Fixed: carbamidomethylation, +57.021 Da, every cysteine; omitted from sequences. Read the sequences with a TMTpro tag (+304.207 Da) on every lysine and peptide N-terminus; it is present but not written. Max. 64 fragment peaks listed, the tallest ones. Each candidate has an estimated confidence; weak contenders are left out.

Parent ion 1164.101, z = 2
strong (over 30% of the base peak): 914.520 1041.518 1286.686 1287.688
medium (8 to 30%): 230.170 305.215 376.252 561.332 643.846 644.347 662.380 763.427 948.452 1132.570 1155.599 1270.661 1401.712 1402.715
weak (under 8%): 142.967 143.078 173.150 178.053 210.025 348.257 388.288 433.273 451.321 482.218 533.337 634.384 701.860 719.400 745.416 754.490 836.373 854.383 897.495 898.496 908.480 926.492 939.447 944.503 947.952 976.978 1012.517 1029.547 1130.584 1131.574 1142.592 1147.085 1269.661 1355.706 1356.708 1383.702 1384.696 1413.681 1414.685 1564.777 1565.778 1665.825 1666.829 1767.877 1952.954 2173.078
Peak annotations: {"y(1) +K": 451.321, "y(3) +FR": 754.490, "y(4) +C": 914.520, "y(5) +D": 1029.547, "y(8) +GVT": 1286.686, "y(8)^2+": 643.846, "y(9) +N[Deamidated]": 1401.712, "y(10) +Y": 1564.777, "y(11) +T": 1665.825, "b(1) +A": 376.252, "b(2) +G": 433.273, "b(3) +Q": 561.332, "b(4) +T": 662.380, "b(5) +T": 763.427, "b(6) +Y": 926.492, "b(7) +N[Deamidated]": 1041.518, "b(11)": 1413.681, "y(4)-NH3": 897.495, "y(5)-NH3": 1012.517, "y(8)-NH3": 1269.661, "y(9)-H2O": 1383.702, "y(9)-NH3": 1384.696, "y(13)-NH3^2+": 939.447, "b(5)-H2O": 745.416, "b(6)-H2O": 908.480, "a(1)": 348.257, "a(3)": 533.337, "a(4)": 634.384, "a(6)": 898.496, "p-NH3^2+": 1155.599, "intact tag": 305.215, "y(8)^2+ iso1": 644.347, "y(8)-NH3 iso1": 1270.661, "y(8) iso1": 1287.688, "y(9) iso1": 1402.715, "b(11) iso1": 1414.685}
Sequences that fit:
  AGQTTYN[Deamidated]GVTDCFRK (confidence 99%)
Mods: deamidation on N7 | Monoisotopic mass: 2326.1873 Da | Bonds covered: 11 of 14 | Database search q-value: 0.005 | Organism: Mus musculus | Observed mass: 2326.187 Da | Stretches of unproven order: G8-T10, F13-R14

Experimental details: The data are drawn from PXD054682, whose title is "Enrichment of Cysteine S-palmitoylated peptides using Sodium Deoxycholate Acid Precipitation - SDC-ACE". Species listed for the study: Acyrthosiphon pisum and Mus musculus. Sample conditions: material: tissue membrane protein fraction (pooled TMT mix of six tissues); tmt channels: kidney, heart, brain, liver, brown adipose tissue, white adipose tissue (2 replicates each), tissue mixture; extract: SDC-ACE enriched de-palmitoylated peptides; method: TMTpro labelling, high pH RP fractionation, Orbitrap Exploris 480, HCD; fraction: high pH fraction 05. The sample was digested using trypsin. Fragmentation: HCD.